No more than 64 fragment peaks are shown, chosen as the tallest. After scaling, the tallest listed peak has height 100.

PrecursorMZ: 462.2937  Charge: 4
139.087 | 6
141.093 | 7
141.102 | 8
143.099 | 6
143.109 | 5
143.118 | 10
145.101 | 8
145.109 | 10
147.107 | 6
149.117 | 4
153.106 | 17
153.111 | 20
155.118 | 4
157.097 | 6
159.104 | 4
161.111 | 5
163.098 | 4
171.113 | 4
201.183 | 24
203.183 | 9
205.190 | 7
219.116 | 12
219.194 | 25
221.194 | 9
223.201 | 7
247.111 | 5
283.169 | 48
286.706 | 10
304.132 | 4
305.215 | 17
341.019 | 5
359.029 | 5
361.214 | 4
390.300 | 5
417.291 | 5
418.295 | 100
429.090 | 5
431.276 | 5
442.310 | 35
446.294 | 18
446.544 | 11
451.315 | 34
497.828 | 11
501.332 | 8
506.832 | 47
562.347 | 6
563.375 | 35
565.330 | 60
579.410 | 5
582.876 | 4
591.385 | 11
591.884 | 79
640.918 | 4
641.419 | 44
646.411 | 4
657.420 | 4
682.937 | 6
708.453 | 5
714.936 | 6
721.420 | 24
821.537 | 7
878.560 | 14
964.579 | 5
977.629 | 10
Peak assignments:
451.32  y1
442.31  y2^2
506.83  y3^2
563.38  y4^2
591.88  y5^2
641.42  y6^2
714.94  y7^2
418.30  b1
565.33  b2
721.42  b4
497.83  y3-H2O^2
582.88  y5-H2O^2
682.94  y7-CH4SO^2
501.33  b2-CH4SO
657.42  b4-CH4SO
390.30  a1
446.29  precursor-CH4SO^4
143.12  int GL-CO
157.10  int VG
171.11  int GL
219.12  int M[Oxidation]V-CO
247.11  int M[Oxidation]V
304.13  int M[Oxidation]VG
562.35  int EK[iTRAQ8plex]
305.22  intact tag
446.54  precursor-CH4SO^4 M+1
First choice: [iTRAQ8plex]-IM[Oxidation]VGLEK[iTRAQ8plex]K[iTRAQ8plex] (0.99)
Mods: an iTRAQ 8-plex tag on the N-terminus, oxidation on M2, an iTRAQ 8-plex tag on K7 and an iTRAQ 8-plex tag on K8
Formula: C62[13C]21H148N19[15N]3O21S
Precursor mass error: -3.7 ppm
Matched intensity: 63%
Backbone bonds with an ion: 7 of 7
Observed mass: 1845.146 Da
Residues whose order the peaks leave open: none

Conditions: Sample from Phaeodactylum tricornutum. The diatom Phaeodactylum tricornutum was grown under varying iron levels over a diel cycle, or under short-term nitrogen changes with different nitrogen sources. The proteome and phosphoproteome were profiled with iTRAQ labelling to find phosphorylation changes tied to nutrient status. Experimental condition: material: cells; fraction: fraction 2. Which instrument? LTQ Orbitrap Velos.